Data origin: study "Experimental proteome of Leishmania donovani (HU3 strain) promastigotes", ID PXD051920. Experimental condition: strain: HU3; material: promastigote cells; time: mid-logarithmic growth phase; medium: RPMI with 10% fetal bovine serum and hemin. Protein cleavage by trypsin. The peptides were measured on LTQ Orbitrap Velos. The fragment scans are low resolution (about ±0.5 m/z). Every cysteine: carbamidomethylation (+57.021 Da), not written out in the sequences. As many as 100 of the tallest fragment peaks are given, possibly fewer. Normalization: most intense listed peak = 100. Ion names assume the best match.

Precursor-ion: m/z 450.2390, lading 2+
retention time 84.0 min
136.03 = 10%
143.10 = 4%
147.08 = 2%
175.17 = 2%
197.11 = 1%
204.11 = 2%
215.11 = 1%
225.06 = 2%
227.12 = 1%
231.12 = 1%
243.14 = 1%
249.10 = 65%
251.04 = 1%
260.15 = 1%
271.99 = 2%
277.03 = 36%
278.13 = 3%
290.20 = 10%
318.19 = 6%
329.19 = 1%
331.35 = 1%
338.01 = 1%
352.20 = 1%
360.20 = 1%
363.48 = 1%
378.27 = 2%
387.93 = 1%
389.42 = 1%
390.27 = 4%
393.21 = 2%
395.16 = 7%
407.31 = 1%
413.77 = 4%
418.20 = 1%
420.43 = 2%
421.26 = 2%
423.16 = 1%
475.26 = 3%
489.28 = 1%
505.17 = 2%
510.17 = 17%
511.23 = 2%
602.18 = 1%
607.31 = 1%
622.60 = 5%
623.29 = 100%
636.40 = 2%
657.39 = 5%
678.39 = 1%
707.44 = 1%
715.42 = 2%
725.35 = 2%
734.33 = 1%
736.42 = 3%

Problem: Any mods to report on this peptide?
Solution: No, none.

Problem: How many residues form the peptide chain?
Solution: Peptide length = 7 residues.

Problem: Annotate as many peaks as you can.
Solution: 395.16 y3, 510.17 y4, 623.29 y5, 736.42 y6, 277.03 b2, 390.27 b3, 505.17 b4, 378.27 y3-NH3, 249.10 a2, 511.23 y4 iso1

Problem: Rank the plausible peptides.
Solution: {"YIIDGYR": 0.99}

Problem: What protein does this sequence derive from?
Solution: Metallopeptidase M24 family protein (CGC21_19510, A0A504XQH2), residues 1601 to 1607; it is shared, with other genes numbering 3.

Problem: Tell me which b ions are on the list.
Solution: b2, b3 and b4.